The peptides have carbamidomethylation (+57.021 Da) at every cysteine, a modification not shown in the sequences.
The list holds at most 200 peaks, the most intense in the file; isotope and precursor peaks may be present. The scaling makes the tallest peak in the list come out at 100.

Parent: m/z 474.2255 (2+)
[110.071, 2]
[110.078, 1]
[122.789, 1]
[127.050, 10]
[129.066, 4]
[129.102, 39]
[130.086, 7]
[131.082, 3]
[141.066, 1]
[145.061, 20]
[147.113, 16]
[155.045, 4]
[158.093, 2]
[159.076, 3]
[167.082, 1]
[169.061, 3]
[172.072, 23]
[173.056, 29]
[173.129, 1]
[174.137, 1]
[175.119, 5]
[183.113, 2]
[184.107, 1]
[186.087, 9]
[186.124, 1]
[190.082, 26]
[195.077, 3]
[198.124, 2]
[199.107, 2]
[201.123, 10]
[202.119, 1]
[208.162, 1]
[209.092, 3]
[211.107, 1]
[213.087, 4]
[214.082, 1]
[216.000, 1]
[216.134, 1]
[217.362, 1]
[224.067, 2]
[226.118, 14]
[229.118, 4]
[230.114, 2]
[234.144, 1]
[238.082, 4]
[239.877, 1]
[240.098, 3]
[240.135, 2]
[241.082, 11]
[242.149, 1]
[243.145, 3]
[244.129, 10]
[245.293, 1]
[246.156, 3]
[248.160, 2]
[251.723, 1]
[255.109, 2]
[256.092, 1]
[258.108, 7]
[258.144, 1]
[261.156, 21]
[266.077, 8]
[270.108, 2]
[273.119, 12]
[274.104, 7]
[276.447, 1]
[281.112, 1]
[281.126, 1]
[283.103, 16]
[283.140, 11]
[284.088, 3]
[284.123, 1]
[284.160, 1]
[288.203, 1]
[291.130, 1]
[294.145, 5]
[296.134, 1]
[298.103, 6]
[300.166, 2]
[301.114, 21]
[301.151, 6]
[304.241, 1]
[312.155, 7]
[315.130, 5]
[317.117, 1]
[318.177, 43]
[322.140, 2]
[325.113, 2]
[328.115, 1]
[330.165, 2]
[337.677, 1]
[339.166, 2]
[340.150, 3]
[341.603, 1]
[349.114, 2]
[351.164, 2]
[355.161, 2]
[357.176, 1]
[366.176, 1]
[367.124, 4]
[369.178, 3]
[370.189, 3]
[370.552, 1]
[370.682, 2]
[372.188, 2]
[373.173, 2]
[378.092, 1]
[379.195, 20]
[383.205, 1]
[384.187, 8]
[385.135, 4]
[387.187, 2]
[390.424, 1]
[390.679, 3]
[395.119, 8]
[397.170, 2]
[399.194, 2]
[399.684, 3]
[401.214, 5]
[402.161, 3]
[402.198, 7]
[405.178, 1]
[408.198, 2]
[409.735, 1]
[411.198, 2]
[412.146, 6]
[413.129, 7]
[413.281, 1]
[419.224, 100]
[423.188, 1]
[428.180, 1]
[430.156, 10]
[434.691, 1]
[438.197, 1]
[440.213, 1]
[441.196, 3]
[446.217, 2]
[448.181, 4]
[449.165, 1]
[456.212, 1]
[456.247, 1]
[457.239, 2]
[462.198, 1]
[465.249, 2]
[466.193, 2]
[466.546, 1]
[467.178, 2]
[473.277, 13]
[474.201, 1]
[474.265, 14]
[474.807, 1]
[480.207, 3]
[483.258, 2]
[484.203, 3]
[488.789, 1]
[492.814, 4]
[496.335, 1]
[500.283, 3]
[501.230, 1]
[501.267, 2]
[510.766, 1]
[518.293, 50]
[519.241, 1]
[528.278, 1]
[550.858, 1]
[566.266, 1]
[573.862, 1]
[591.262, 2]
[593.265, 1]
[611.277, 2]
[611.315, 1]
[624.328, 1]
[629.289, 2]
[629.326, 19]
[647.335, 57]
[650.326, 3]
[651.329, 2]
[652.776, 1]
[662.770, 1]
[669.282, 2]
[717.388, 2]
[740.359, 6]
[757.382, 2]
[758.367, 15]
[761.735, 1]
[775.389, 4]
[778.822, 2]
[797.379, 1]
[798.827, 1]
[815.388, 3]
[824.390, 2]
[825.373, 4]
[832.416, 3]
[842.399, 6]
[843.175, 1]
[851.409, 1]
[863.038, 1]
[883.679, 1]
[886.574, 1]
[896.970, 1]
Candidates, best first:
1. DGQEVTGNK: 0.99
Mods: none
Calculated mass: 946.4356 Da
Share of listed intensity explained: 65%
Species: Homo sapiens
Precursor neutral mass: 946.436 Da
Order not shown by the fragments: none
Interpreted peaks: 129.102 -> y1-H2O, 130.086 -> y1-NH3, 131.082 -> internal-TG-CO, 141.066 -> internal-TG-H2O, 145.061 -> a2, 147.113 -> y1, 155.045 -> b2-H2O, 158.093 -> internal-GQ-CO, 159.076 -> internal-TG, 172.072 -> internal-GN, 173.056 -> b2, 173.129 -> internal-VT-CO, 183.113 -> internal-VT-H2O, 186.087 -> internal-GQ, 201.123 -> internal-VT, 211.107 -> internal-EV-H2O, 229.118 -> internal-EV, 230.114 -> internal-QE-CO, 240.098 -> internal-QE-H2O, 240.135 -> internal-VTG-H2O, 243.145 -> y2-H2O, 244.129 -> y2-NH3, 258.108 -> internal-QE, 258.144 -> internal-VTG, 261.156 -> y2, 273.119 -> a3, 283.103 -> b3-H2O, 284.088 -> b3-NH3, 300.166 -> y3-H2O, 301.114 -> b3, 301.151 -> y3-NH3, 312.155 -> internal-EVT-H2O, 315.130 -> internal-GQE, 318.177 -> y3, 330.165 -> internal-EVT, 339.166 -> internal-QEV-H2O, 357.176 -> internal-QEV, 372.188 -> internal-VTGN, 379.195 -> y7-H2O^2, 387.187 -> internal-EVTG, 401.214 -> y4-H2O, 402.161 -> a4, 402.198 -> y4-NH3, 408.198 -> y8-NH3^2, 412.146 -> b4-H2O, 413.129 -> b4-NH3, 419.224 -> y4, 430.156 -> b4, 500.283 -> y5-H2O, 501.267 -> y5-NH3, 518.293 -> y5, 629.326 -> y6-H2O, 647.335 -> y6, 669.282 -> b7-H2O, 757.382 -> y7-H2O, 758.367 -> y7-NH3, 775.389 -> y7, 815.388 -> y8-NH3, 832.416 -> y8

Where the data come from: Organism of origin: Homo sapiens. The sample: clinical group: histologically normal; time: adult; material: platelets; extract: SDS-PAGE gel protein fractionation; method: gel fractionation, LTQ Orbitrap Elite; fraction: 06. Proteolytic enzyme: trypsin. Peptide fragmentation: HCD.